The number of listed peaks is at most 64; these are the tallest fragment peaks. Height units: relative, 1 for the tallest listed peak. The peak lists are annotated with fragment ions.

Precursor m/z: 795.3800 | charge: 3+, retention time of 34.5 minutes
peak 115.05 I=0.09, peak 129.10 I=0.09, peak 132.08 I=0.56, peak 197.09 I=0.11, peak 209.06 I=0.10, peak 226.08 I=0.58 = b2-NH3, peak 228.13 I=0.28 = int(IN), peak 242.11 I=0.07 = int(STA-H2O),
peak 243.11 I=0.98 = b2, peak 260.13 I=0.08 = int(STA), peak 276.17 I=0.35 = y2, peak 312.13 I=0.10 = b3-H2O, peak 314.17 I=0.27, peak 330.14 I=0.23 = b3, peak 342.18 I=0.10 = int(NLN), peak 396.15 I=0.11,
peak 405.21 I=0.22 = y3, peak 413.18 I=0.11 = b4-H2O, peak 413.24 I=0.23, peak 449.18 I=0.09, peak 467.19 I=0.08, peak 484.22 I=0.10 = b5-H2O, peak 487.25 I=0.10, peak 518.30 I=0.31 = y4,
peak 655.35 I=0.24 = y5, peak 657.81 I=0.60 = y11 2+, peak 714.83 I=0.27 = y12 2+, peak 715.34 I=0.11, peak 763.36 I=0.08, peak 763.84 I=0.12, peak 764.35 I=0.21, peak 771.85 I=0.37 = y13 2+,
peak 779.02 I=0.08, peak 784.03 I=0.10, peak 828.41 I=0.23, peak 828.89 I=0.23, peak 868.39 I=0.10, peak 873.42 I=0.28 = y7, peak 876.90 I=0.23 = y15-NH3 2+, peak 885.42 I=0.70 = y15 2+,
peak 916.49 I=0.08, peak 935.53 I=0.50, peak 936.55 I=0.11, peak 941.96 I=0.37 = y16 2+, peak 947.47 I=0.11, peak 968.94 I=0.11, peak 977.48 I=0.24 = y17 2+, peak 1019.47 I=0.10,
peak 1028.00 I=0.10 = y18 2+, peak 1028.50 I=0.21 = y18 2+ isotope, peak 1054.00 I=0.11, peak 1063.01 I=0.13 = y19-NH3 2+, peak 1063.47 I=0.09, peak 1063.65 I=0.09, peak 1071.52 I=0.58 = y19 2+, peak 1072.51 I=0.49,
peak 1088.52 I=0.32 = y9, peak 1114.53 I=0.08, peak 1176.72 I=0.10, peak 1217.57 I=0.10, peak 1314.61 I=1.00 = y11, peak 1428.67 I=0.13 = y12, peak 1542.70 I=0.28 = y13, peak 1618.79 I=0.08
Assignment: NQSTAINLNNPESQSMHLETR
Match probability: 99%
Mods: none
Elemental formula: C96H158N32O37S
Calculated mass: 2383.1186 Da
Backbone bonds with an ion: 14 of 20
Protein: Eukaryotic translation initiation factor 3 subunit A (EIF3A, Q14152)
Position in protein: 213-233
Likely co-fragmented peptide: ALEVIKPAHILQEK (2+, m/z 794.98): b3 at 314.17, b4 at 413.24, y8 at 935.53, y10 at 1176.72

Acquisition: This one is from Homo sapiens. For these spectra the fragmentation method was HCD.